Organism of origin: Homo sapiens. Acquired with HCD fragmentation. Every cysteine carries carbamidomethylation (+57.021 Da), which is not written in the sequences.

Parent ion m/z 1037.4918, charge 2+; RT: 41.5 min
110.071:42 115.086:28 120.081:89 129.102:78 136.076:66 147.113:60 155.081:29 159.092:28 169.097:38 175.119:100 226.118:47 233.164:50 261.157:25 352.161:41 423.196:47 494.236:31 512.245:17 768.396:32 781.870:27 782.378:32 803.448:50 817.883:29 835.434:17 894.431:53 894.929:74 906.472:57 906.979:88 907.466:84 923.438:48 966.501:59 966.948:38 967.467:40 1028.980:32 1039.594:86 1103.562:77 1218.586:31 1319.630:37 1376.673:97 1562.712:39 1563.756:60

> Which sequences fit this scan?
AASGPGAWGTDHYCLELLR
Estimated confidence: firm

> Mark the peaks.
- immonium H, 110.071
- a2, 115.086
- immonium Y, 136.076
- int(GP), 155.081
- immonium W, 159.092
- y1, 175.119
- int(PGA), 226.118
- b6-18, 423.196
- b7-18, 494.236
- b7, 512.245
- y12(2+), 781.870
- y12(2+) 13C, 782.378
- y6, 803.448
- y15(2+), 894.431
- y15(2+) 13C, 894.929
- y7, 966.501
- prec-17(2+), 1028.980
- y8, 1103.562
- y9, 1218.586
- y10, 1319.630
- y11, 1376.673
- y12, 1562.712

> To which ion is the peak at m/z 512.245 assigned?
m/z 512.245: b7, the first 7 residues (AASGPGA), charge 1+.

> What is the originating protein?
NADH dehydrogenase (ubiquinone) complex I, assembly factor 6 (NDUFAF6, Q330K2), residues 48 to 66.